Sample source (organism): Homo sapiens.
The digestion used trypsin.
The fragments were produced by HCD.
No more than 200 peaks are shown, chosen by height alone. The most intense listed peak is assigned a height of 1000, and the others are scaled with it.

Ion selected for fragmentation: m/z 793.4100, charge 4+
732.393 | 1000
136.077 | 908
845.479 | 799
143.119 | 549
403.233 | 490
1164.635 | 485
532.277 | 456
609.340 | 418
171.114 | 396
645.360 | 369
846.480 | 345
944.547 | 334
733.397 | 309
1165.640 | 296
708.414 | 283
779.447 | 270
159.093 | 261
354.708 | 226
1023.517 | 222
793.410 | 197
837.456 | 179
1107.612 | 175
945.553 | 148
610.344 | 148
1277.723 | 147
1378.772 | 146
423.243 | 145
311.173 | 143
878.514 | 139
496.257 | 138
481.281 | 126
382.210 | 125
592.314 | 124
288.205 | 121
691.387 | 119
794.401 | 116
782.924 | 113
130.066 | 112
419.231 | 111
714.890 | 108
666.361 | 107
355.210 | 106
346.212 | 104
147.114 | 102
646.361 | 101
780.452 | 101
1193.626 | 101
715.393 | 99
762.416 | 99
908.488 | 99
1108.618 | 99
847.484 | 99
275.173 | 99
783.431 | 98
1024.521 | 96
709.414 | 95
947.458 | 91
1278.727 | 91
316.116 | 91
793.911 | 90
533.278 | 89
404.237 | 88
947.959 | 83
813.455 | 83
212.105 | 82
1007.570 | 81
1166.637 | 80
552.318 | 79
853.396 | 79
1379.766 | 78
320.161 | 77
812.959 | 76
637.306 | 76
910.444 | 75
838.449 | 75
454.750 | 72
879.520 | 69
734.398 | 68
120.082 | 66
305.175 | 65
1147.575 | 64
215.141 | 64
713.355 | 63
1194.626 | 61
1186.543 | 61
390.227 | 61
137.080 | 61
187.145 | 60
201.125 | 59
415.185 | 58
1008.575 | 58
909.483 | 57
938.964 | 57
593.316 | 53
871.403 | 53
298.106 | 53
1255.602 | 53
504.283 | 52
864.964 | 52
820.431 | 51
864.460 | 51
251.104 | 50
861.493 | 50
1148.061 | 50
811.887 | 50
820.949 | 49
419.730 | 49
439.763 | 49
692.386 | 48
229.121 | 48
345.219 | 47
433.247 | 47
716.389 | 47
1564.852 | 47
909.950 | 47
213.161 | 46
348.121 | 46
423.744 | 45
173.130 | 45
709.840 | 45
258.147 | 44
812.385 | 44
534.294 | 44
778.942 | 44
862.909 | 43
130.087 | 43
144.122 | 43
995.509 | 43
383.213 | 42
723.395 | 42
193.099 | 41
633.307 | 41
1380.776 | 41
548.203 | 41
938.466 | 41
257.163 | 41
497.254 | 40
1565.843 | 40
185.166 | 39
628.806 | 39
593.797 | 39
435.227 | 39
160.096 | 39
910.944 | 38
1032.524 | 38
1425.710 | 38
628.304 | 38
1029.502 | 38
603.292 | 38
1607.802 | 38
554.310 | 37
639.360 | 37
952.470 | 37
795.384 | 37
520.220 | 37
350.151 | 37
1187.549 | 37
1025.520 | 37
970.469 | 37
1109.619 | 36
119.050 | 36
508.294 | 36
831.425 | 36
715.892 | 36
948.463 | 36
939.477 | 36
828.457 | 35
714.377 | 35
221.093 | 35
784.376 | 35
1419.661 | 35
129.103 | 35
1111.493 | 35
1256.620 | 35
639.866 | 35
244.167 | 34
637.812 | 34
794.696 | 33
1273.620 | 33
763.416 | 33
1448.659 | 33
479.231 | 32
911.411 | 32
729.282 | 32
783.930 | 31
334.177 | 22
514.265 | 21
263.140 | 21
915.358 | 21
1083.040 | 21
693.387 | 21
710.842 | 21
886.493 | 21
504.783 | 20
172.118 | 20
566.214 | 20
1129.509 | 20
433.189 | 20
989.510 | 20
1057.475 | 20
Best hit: AVPNVANLVEADYSYWTLGYVISLEGAQK (high)
Modified residues: none; Formula: C146H220N34O45; Precursor mass error: +4.3 ppm; Matched intensity: 68%; Bonds covered: 23 of 28; Neutral mass: 3169.611 Da
Assignments:
y1-H2O	129.103
y1-NH3	130.087
imm(Y)	136.077
imm(Y) 13C	137.080
a2	143.119
a2 13C	144.122
y1	147.114
imm(W)	159.093
imm(W) 13C	160.096
b2	171.114
b2 13C	172.118
int(IS-CO)	173.130
int(LV-CO)	185.166
int(TL-CO)	187.145
int(GY-CO)	193.099
int(IS)	201.125
int(PN)	212.105
int(LV)	213.161
int(TL)	215.141
int(GY)	221.093
int(VE)	229.121
int(YS)	251.104
y2-H2O	257.163
y2-NH3	258.147
int(YV)	263.140
y2	275.173
int(EAD-H2O)	298.106
int(VPN)	311.173
int(EAD)	316.116
int(GYV)	320.161
int(LGY)	334.177
y3	346.212
int(YW)	350.151
b4	382.210
b4 13C	383.213
y4	403.233
y4 13C	404.237
int(VEAD)	415.185
y8^2	423.243
y8^2 13C	423.744
int(LGYV)	433.247
int(TLGY)	435.227
b5	481.281
int(PNVAN)	496.257
y5-H2O	514.265
y5	532.277
y5 13C	533.278
b6	552.318
y10^2	554.310
int(PNVANL)	609.340
int(PNVANL) 13C	610.344
y12^2	639.360
y12^2 13C	639.866
y6	645.360
y6 13C	646.361
b7	666.361
y7-H2O	714.377
y7	732.393
y7 13C	733.397
y7 13C2	734.398
b8-NH3	762.416
b8-NH3 13C	763.416
b8	779.447
b8 13C	780.452
y14^2	782.924
y14^2 13C	783.431
y14^2 13C2	783.930
parent^4	793.410
y8-NH3	828.457
y8	845.479
y8 13C	846.480
y8 13C2	847.484
b9-NH3	861.493
y15^2	864.460
y15^2 13C	864.964
b9	878.514
b9 13C	879.520
y9	944.547
y9 13C	945.553
y17^2	989.510
y10	1107.612
y10 13C	1108.618
y10 13C2	1109.619
y11	1164.635
y11 13C	1165.640
y11 13C2	1166.637
b12	1193.626
b12 13C	1194.626
y12	1277.723
y12 13C	1278.727
y13	1378.772
y13 13C	1379.766
y13 13C2	1380.776
b14-H2O	1425.710
y14	1564.852
y14 13C	1565.843